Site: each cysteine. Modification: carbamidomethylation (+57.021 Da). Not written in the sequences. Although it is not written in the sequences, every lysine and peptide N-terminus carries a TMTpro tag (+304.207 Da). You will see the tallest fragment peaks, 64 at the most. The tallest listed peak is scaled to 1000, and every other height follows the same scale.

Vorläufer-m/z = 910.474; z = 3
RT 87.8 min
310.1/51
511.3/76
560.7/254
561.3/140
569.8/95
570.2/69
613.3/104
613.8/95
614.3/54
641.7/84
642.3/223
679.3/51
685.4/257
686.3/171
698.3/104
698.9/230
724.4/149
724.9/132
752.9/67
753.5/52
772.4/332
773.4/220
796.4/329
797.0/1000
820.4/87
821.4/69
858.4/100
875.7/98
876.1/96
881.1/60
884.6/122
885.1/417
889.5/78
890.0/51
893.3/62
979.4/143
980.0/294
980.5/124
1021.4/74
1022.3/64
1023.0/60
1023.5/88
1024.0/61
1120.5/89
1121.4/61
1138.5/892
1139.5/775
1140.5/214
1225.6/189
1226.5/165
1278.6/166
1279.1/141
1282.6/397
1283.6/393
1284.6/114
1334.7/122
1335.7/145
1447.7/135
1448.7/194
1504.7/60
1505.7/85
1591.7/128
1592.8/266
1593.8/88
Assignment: SWTGTDSVPVLGPQDLSPNDLAR (90%)
Elemental formula: C113[13C]7H190N30[15N]2O40 | Cleavages seen: 9 of 22 | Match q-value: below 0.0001 | Protein match: NAD(P)-binding domain-containing protein (KY5_8092, A0A291QMP1) | Location: 197-219 | Order not shown by the fragments: S1-T3, G4-D6, S7-V8, P9-V10, P13-L16, P18-A22
Peaks accounted for:
1138.5 b8
1139.5 b8 isotope
1282.6 y12
1283.6 y12 isotope
772.4 y7
796.4 y15²⁺
980.0 b16²⁺
685.4 y6
642.3 y12²⁺
1225.6 y11
1278.6 b22²⁺
1226.5 y11 isotope
724.4 b11²⁺
1447.7 b11
1591.7 y15
1334.7 b10
613.3 y11²⁺
698.3 y13²⁺
569.8 b8²⁺
1120.5 b8-H2O
1023.5 b17²⁺
889.5 y17²⁺
570.2 y5-H2O
752.9 b12²⁺
1121.4 b8-H2O isotope
1504.7 b12
679.3 b3

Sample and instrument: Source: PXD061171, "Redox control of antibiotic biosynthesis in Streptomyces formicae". Sample species: Streptomyces formicae. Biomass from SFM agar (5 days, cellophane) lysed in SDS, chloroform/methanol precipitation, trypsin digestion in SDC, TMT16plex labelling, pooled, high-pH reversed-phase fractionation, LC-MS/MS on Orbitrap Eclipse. The sample: material: whole-cell biomass; medium: SFM agar; time: 5 days growth. Protein cleavage by trypsin. Run on Orbitrap Eclipse, fragmented with CID. Fragment tolerance: 0.5 m/z.